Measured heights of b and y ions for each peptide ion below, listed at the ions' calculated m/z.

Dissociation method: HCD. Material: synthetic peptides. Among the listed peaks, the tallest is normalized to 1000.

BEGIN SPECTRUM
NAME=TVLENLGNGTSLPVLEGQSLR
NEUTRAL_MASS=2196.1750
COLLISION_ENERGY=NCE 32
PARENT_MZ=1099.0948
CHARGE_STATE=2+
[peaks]
998.563 | 1000 (y9)
1527.812 | 535 (y15)
375.235 | 307 (y3)
560.315 | 271 (y5)
1356.748 | 262 (y13)
1198.679 | 250 (y11)
175.119 | 244 (y1)
201.123 | 216 (b2)
1470.791 | 150 (y14)
1111.647 | 148 (y10)
689.358 | 147 (y6)
802.442 | 146 (y7)
1640.897 | 126 (y16)
1299.727 | 106 (y12)
1754.940 | 77 (y17)
314.207 | 75 (b3)
670.377 | 52 (b6)
557.293 | 37 (b5)
443.250 | 29 (b4)
503.294 | 25 (y4)
901.510 | 24 (y8)
1883.982 | 20 (y18)
END SPECTRUM

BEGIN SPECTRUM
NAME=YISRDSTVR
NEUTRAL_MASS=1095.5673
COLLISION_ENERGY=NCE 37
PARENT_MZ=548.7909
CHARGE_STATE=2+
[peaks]
175.119 | 1000 (y1)
462.267 | 492 (y4)
823.394 | 335 (b7)
577.294 | 255 (y5)
635.315 | 248 (b5)
277.155 | 169 (b2)
922.463 | 142 (b8)
410.717 | 125 (y7^2)
722.347 | 87 (b6)
520.288 | 81 (b4)
467.259 | 63 (y8^2)
367.201 | 61 (y6^2)
274.187 | 53 (y2)
375.235 | 43 (y3)
END SPECTRUM

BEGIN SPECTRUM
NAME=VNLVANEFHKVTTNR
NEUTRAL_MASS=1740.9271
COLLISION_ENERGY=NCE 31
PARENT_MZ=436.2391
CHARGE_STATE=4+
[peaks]
658.839 | 1000 (y11^2)
708.373 | 420 (y12^2)
623.320 | 339 (y10^2)
590.326 | 295 (y5)
214.119 | 285 (b2)
491.257 | 261 (y4)
428.243 | 224 (y7^2)
718.421 | 223 (y6)
501.778 | 164 (y8^2)
566.299 | 128 (y9^2)
327.203 | 128 (b3)
855.480 | 115 (y7)
390.210 | 86 (y3)
175.119 | 77 (y1)
439.562 | 58 (y11^3)
359.714 | 36 (y6^2)
1002.548 | 35 (y8)
289.162 | 29 (y2)
472.585 | 27 (y12^3)
415.883 | 19 (y10^3)
764.915 | 14 (y13^2)
426.271 | 14 (b4)
334.854 | 11 (y8^3)
1131.591 | 11 (y9)
523.279 | 9 (b14^3)
510.279 | 8 (y13^3)
246.132 | 7 (y4^2)
497.308 | 6 (b5)
740.394 | 6 (b7)
1245.633 | 5 (y10)
285.831 | 5 (y7^3)
548.294 | 5 (y14^3)
485.265 | 4 (b13^3)
END SPECTRUM

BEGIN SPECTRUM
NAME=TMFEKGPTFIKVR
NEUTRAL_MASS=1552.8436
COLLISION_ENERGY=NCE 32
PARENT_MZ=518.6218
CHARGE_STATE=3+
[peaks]
661.385 | 1000 (y11^2)
523.329 | 607 (y9^2)
917.557 | 421 (y8)
233.095 | 228 (b2)
402.282 | 213 (y3)
587.851 | 210 (y10^2)
459.282 | 161 (y8^2)
860.535 | 159 (y7)
515.366 | 156 (y4)
726.905 | 124 (y12^2)
175.119 | 93 (y1)
1045.652 | 71 (y9)
274.187 | 68 (y2)
430.771 | 49 (y7^2)
763.482 | 43 (y6)
331.721 | 34 (y5^2)
258.187 | 33 (y4^2)
380.164 | 24 (b3)
892.423 | 15 (b8)
694.323 | 15 (b6)
1039.492 | 14 (b9)
201.645 | 12 (y3^2)
1174.694 | 9 (y10)
509.206 | 9 (b4)
446.715 | 6 (b8^2)
637.301 | 6 (b5)
791.376 | 4 (b7)
396.191 | 3 (b7^2)
END SPECTRUM

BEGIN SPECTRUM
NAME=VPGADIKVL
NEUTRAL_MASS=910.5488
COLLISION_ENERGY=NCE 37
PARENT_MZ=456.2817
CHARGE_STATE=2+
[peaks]
341.200 | 1000 (b7^2)
359.265 | 639 (y3)
406.747 | 629 (y8^2)
231.170 | 624 (y2)
715.435 | 403 (y7)
132.102 | 368 (y1)
440.214 | 281 (b5)
681.393 | 250 (b7)
197.128 | 230 (b2)
472.349 | 211 (y4)
812.488 | 110 (y8)
553.298 | 107 (b6)
658.413 | 81 (y6)
587.376 | 71 (y5)
254.150 | 70 (b3)
325.187 | 37 (b4)
780.461 | 14 (b8)
358.221 | 11 (y7^2)
END SPECTRUM

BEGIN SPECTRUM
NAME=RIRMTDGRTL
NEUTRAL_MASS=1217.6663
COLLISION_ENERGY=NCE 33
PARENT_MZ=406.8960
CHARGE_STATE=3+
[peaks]
387.208 | 1000 (b6^2)
446.272 | 764 (y4)
132.102 | 699 (y1)
561.299 | 488 (y5)
662.347 | 399 (y6)
213.650 | 243 (b3^2)
531.790 | 243 (y9^2)
475.248 | 198 (y8^2)
270.192 | 170 (b2)
793.387 | 156 (y7)
233.150 | 152 (y2)
415.719 | 132 (b7^2)
544.293 | 74 (b9^2)
389.251 | 72 (y3)
329.694 | 60 (b5^2)
END SPECTRUM

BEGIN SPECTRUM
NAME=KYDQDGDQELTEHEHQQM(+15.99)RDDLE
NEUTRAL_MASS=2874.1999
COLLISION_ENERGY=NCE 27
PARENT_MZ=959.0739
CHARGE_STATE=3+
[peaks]
407.193 | 1000 (b3)
1113.472 | 637 (y18^2)
292.166 | 475 (b2)
650.278 | 473 (b5)
1170.985 | 454 (y19^2)
844.855 | 383 (b14^2)
1292.528 | 360 (y21^2)
727.310 | 347 (y11^2)
1027.448 | 326 (y16^2)
1374.060 | 307 (y22^2)
1235.015 | 282 (y20^2)
822.326 | 237 (b7)
1187.511 | 236 (y9)
977.414 | 219 (b16^2)
594.259 | 202 (y9^2)
913.385 | 201 (b15^2)
842.355 | 195 (y13^2)
647.299 | 189 (y5)
1041.443 | 180 (b17^2)
780.334 | 168 (b13^2)
922.393 | 161 (y7)
658.780 | 154 (y10^2)
898.897 | 142 (y14^2)
1293.559 | 120 (b11)
END SPECTRUM

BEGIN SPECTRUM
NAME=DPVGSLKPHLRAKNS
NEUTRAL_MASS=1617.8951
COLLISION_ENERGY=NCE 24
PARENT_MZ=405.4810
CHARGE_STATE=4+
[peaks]
469.612 | 1000 (y13^3)
106.050 | 768 (y1)
436.590 | 734 (y12^3)
461.764 | 386 (y8^2)
501.963 | 341 (y14^3)
505.291 | 223 (b14^3)
213.087 | 107 (b2)
654.381 | 101 (y12^2)
467.277 | 63 (b13^3)
417.582 | 57 (y11^3)
308.179 | 52 (y8^3)
312.155 | 46 (b3)
525.812 | 42 (y9^2)
END SPECTRUM

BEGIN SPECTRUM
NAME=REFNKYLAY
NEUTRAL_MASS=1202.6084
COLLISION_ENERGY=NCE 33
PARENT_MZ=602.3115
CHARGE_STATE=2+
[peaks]
675.357 | 1000 (b5)
419.714 | 688 (b6^2)
182.081 | 613 (y1)
476.256 | 578 (b7^2)
838.421 | 482 (b6)
253.118 | 426 (y2)
547.262 | 384 (b4)
951.505 | 297 (b7)
433.219 | 225 (b3)
511.775 | 153 (b8^2)
286.151 | 84 (b2)
338.182 | 79 (b5^2)
1022.542 | 64 (b8)
END SPECTRUM

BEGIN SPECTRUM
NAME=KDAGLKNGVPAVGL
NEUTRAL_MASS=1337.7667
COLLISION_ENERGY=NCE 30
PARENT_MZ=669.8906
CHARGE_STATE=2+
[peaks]
456.282 | 1000 (y5)
883.500 | 910 (b9)
526.298 | 708 (b11^2)
575.833 | 699 (b12^2)
288.192 | 277 (y3)
189.123 | 262 (y2)
485.272 | 221 (b5)
1051.589 | 199 (b11)
604.343 | 162 (b13^2)
512.811 | 159 (y11^2)
613.367 | 129 (b6)
244.129 | 124 (b2)
132.102 | 84 (y1)
490.780 | 75 (b10^2)
1150.658 | 63 (b12)
442.253 | 62 (b9^2)
315.166 | 55 (b3)
854.509 | 43 (y9)
784.431 | 43 (b8)
727.410 | 40 (b7)
1210.679 | 34 (y13)
359.229 | 30 (y4)
1024.615 | 29 (y11)
980.552 | 22 (b10)
372.188 | 20 (b4)
612.372 | 17 (y7)
726.414 | 16 (y8)
1207.679 | 15 (b13)
967.594 | 10 (y10)
364.208 | 6 (b7^2)
END SPECTRUM

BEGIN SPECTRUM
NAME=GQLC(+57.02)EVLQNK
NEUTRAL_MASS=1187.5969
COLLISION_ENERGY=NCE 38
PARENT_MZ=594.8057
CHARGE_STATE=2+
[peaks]
186.087 | 1000 (b2)
261.156 | 416 (y2)
502.298 | 357 (y4)
890.440 | 246 (y7)
389.214 | 223 (y3)
730.409 | 196 (y6)
601.367 | 185 (y5)
299.171 | 126 (b3)
1003.524 | 108 (y8)
147.113 | 92 (y1)
445.724 | 16 (y7^2)
459.202 | 8 (b4)
END SPECTRUM